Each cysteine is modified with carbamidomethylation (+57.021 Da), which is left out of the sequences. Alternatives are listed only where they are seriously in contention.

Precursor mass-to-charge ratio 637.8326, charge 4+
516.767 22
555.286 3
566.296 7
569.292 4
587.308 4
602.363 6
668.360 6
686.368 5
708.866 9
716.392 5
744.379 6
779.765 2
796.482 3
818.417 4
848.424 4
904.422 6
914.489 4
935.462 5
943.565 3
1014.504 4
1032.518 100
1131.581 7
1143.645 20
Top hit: LGSEVTVVEFAGDIVPSMDGEIRK, probable
Formula: C111H182N28O38S
Mass error: +4.8 ppm
Bonds covered: 10 of 23
Protein: Dihydrolipoyl dehydrogenase 1, mitochondrial (LPD1, Q9M5K3)
Location: 236-259
Peak labels:
m/z 516.767: y9++
m/z 566.296: y10++
m/z 569.292: b6-H2O
m/z 587.308: b6
m/z 602.363: y5
m/z 668.360: b7-H2O
m/z 686.368: b7
m/z 708.866: y13++
m/z 744.379: y14++
m/z 848.424: y7
m/z 914.489: b9
m/z 935.462: y8
m/z 1014.504: y9-H2O
m/z 1032.518: y9
m/z 1131.581: y10

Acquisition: The sample was prepared from Arabidopsis thaliana. Thylakoids pelleted from leaf homogenate; plastoglobules released by sonication and floated on sucrose, lyophilized; SDS-PAGE, lanes cut into 7 or 9 slices, in-gel trypsin digestion; label-free nano-LC-MS/MS on Q Exactive. Sample conditions: strain: Col-0; time: 2.5 weeks growth; medium: soil, 16 hour photoperiod. Cleavage enzyme: trypsin. Measured on Q Exactive.